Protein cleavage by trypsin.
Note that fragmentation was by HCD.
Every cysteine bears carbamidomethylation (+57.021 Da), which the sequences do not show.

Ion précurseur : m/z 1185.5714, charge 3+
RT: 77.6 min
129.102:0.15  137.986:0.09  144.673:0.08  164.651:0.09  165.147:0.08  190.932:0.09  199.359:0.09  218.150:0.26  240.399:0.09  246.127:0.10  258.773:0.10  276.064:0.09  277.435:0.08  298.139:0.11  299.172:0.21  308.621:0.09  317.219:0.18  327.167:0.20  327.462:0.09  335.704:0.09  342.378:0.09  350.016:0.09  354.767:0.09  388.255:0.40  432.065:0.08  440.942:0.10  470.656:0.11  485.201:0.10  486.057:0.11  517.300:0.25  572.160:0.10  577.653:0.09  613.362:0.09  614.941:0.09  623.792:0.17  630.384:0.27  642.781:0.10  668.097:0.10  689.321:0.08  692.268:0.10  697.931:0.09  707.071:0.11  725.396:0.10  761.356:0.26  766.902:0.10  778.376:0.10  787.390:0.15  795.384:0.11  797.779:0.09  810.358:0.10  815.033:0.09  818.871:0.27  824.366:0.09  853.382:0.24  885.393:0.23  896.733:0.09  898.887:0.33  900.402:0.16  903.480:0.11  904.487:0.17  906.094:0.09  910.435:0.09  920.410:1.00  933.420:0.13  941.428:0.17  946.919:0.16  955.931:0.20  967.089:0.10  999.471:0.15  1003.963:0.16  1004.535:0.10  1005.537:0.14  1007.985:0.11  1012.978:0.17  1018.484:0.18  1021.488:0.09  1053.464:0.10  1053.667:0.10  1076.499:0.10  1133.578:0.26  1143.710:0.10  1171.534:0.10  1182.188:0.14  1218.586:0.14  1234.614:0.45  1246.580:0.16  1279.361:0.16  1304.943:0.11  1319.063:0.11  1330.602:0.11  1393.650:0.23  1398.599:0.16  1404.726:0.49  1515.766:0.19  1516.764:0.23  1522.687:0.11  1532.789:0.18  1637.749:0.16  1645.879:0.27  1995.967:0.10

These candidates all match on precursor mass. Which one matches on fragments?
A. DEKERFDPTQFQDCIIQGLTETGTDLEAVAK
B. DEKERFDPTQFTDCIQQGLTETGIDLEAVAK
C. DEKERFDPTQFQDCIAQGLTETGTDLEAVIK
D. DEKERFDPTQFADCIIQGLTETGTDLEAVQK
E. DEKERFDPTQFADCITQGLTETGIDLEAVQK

Answer: A (DEKERFDPTQFQDCIIQGLTETGTDLEAVAK).

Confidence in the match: 99%
Assigned peaks: 129.10 [y1-H2O] | 218.15 [y2] | 276.06 [int(DC)] | 299.17 [int(IQG)] | 317.22 [y3] | 327.17 [int(PTQ)] | 388.26 [y4] | 517.30 [y5] | 613.36 [y6-NH3] | 623.79 [b10++] | 630.38 [y6] | 761.36 [b12++] | 766.90 [y15++] | 810.36 [b13-NH3++] | 818.87 [b13++] | 898.89 [b14++] | 903.48 [y9] | 920.41 [b7] | 946.92 [b15-NH3++] | 999.47 [b8-H2O] | 1004.54 [y10] | 1133.58 [y11] | 1218.59 [a10] | 1234.61 [y12] | 1246.58 [b10] | 1393.65 [b11] | 1404.73 [y14] | 1515.77 [y15-NH3] | 1516.76 [y15-NH3 iso1] | 1532.79 [y15] | 1645.88 [y16]